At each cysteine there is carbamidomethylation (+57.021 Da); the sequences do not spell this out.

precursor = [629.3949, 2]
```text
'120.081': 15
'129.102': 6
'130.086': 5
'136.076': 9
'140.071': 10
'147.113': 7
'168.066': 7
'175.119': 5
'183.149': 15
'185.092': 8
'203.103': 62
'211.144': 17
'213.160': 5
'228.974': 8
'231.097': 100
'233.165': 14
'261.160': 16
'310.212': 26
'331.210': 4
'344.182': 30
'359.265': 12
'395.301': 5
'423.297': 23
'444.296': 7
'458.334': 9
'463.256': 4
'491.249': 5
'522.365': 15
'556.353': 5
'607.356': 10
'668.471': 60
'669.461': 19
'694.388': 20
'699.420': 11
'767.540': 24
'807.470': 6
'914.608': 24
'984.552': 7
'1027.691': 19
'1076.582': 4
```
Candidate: TELFVPIVLVK 0.99
Modified residues: none
Monoisotopic mass: 1256.7744 Da
Precursor neutral mass: 1256.775 Da
Annotation: 120.081: imm. F; 129.102: y1-H2O; 130.086: y1-NH3; 147.113: y1; 183.149: internal PI-CO; 203.103: a2; 211.144: internal PI; 213.160: internal IV; 231.097: b2; 233.165: internal LF-CO; 261.160: internal LF; 310.212: internal VPI; 344.182: b3; 359.265: y3; 423.297: internal PIVL; 458.334: y4; 463.256: a4; 491.249: b4; 522.365: internal PIVLV; 668.471: y6; 767.540: y7; 914.608: y8; 1027.691: y9

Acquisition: The sample: organism: Metallosphaera javensis; material: whole cells; treatment: none (host monoculture). The digesting enzyme was trypsin. The instrument was Orbitrap Exploris 480, and the fragmentation method was HCD.